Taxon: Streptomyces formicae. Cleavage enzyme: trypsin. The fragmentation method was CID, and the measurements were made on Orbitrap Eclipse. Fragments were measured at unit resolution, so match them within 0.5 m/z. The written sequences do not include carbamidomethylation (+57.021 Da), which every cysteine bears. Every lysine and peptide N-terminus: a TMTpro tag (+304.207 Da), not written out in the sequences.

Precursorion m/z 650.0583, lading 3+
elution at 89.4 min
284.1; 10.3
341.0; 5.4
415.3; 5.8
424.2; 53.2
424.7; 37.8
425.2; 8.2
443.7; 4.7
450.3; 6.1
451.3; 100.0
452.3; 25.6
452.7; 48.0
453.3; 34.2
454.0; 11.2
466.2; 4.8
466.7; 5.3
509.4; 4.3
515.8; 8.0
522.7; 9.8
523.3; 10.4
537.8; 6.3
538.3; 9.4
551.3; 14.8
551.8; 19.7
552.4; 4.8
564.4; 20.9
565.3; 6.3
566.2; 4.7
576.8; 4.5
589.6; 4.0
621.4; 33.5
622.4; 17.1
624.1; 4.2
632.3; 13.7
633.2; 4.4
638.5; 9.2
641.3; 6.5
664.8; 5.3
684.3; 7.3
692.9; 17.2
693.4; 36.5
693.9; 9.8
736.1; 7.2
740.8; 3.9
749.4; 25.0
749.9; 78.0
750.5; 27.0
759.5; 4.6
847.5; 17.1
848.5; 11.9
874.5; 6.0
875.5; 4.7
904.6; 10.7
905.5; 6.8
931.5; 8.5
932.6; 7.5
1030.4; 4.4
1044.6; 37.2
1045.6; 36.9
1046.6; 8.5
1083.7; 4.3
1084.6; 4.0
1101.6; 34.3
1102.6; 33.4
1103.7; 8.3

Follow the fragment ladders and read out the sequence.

The precursor appears at m/z 650.0583 with charge 3+; its neutral mass is 1947.153 Da.

The y ladder begins at 19.018 (water plus a proton) and is read from the C-terminus:
y1 451.3: +432.3 = K(+304.21)
y2 564.4: +113.1 = L/I
y3 621.4: +57.0 = G
y4 750.5: +129.1 = E
y5 847.5: +97.0 = P
y6 904.6: +57.1 = G
Delta (MH+ - last y): 1043.6 = a gap that this step does not resolve

b-ion series, N-terminus onward, starting at 1.007 (a proton):
b? 759.5: +758.5 = a gap that this step does not resolve
b? 874.5: +115.0 = D
b? 931.5: +57.0 = G
b? 1044.6: +113.1 = L/I
b? 1101.6: +57.0 = G

Together the steps give <758.5>DGLGPEGLK, with each open stretch written as its mass. L is written for L/I.

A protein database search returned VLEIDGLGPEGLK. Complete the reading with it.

Gap 758.5 -> (tmtpro)-VLEI (758.486)
Calculated mass 1947.154 Da; observed 1947.153 Da.

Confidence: 99%
Fragment matches:
* 424.2 = y5++
* 443.7 = y6-H2O++
* 451.3 = y1
* 452.3 = y1 isotope
* 452.7 = y6++
* 466.2 = b6++
* 509.4 = y7++
* 523.3 = b7++
* 538.3 = y8++
* 551.8 = b8++
* 564.4 = y2
* 565.3 = y2 isotope
* 621.4 = y3
* 622.4 = y3 isotope
* 693.4 = b11++
* 749.9 = b12++
* 750.5 = y4
* 759.5 = b4
* 847.5 = y5
* 848.5 = y5 isotope
* 874.5 = b5
* 904.6 = y6
* 905.5 = y6 isotope
* 931.5 = b6
* 1044.6 = b7
* 1083.7 = b8-H2O
* 1101.6 = b8